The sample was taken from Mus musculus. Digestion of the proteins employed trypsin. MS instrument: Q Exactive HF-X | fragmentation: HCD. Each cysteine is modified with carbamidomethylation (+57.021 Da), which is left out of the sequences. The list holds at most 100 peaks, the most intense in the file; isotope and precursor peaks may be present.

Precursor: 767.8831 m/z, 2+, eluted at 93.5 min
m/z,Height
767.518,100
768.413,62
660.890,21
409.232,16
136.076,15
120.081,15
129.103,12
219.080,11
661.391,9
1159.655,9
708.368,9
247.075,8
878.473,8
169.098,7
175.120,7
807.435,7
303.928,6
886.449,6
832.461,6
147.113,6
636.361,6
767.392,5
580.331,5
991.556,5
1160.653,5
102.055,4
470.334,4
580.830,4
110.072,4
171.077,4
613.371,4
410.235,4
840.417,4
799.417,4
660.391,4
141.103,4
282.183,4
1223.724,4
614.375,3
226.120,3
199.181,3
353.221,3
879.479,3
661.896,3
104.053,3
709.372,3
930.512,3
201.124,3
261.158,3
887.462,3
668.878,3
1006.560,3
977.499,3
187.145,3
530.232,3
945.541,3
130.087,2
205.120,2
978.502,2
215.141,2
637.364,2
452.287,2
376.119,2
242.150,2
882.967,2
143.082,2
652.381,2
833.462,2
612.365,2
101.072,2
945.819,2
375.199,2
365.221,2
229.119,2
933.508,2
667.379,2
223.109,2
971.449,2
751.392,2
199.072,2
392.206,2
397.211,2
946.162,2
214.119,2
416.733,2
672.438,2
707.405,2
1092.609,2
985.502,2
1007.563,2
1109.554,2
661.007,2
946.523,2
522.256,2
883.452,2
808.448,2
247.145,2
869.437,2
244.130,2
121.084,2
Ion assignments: {"147.11": "y1", "261.16": "y2", "375.20": "y3", "708.37": "y6", "807.44": "y7", "878.47": "y8", "991.56": "y9", "1159.66": "y11", "580.33": "y11++", "247.08": "b2", "376.12": "b3", "129.10": "y1-H2O", "130.09": "y1-NH3", "244.13": "y2-NH3", "219.08": "a2", "282.18": "internal PAL", "353.22": "internal PALA", "452.29": "internal PALAV", "102.06": "imm(E)", "104.05": "imm(M)", "120.08": "imm(F)", "121.08": "imm(F) isotope", "580.83": "y11++ isotope", "709.37": "y6 isotope", "879.48": "y8 isotope", "1160.65": "y11 isotope"}
Best candidate: DMEPALAVSVFNNK
Posterior probability: 99%
Alternative assignments: nothing close
Chemical formula: C67H107N17O22S
Theoretical neutral mass: 1533.7497 Da
Precursor mass error: +1.2 ppm
Bonds covered: 9 of 13
Protein's organism: Mus musculus
Measured neutral mass: 1533.752 Da
Order not shown by the fragments: D1-M2, P4-A5, S9-F11